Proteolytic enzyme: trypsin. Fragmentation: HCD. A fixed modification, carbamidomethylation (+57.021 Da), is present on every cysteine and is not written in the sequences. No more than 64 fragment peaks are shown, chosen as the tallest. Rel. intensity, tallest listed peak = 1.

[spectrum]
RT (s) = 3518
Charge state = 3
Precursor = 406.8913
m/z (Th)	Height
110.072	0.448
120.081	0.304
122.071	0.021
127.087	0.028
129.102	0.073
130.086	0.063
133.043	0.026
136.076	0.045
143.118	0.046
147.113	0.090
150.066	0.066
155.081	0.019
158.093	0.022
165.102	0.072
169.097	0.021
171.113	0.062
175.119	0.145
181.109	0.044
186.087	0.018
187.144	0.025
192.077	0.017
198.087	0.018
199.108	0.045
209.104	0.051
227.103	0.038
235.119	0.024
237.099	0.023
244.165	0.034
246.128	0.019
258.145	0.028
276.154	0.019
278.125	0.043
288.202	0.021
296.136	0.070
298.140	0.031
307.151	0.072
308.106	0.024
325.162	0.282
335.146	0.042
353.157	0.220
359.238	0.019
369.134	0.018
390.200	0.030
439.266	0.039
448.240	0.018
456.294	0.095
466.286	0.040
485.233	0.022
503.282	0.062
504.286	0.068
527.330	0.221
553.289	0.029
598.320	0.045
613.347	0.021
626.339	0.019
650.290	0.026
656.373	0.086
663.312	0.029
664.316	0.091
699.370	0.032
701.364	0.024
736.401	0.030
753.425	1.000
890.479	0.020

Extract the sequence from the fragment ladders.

The precursor sits at m/z 406.8913 with charge 3+, so the neutral mass is 1217.652 Da.

y ions in order from the C-terminus, measured from water plus a proton (19.018):
y1 175.119: +156.101 = R
y2 288.202: +113.083 = L/I
y3 359.238: +71.036 = A
y4 456.294: +97.056 = P
y5 527.330: +71.036 = A
y6 656.373: +129.043 = E
y7 753.425: +97.052 = P
y8 890.479: +137.054 = H
From the final y ion to the whole peptide (MH+): 328.18 = a stretch of undetermined residues

We read the b series from the N-terminus, starting from a proton (1.007):
b2 171.113: +170.106 = a gap that could be A + V, or G + L/I
b3 258.145: +87.032 = S

From b 258.145, y 890.479 and the neutral mass: 71.04 = A

From these steps alone: {170.106}SAHPEAPALR. I and L are not distinguished.

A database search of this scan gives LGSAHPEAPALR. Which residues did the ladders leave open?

LG accounts for the 170.106 gap (calc. 170.106).
Whole peptide: calculated 1217.652 Da, measured 1217.652.

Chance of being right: 99%
Fragment assignments: 753.425: y7, 110.072: Imm-H, 527.330: y5, 353.157: int(GSAH), 175.119: y1, 456.294: y4, 656.373: y6, 296.136: int(SAH), 171.113: b2, 209.104: int(AH), 143.118: a2, 199.108: int(PE-CO), 181.109: int(AH-CO), 278.125: int(SAH-H2O), 439.266: y4-NH3, 227.103: int(PE), 298.140: int(PEA), 736.401: y7-NH3, 553.289: y11^2, 258.145: b3, 235.119: int(HP), 158.093: y1-NH3, 169.097: int(AP), 288.202: y2, 890.479: y8, 359.238: y3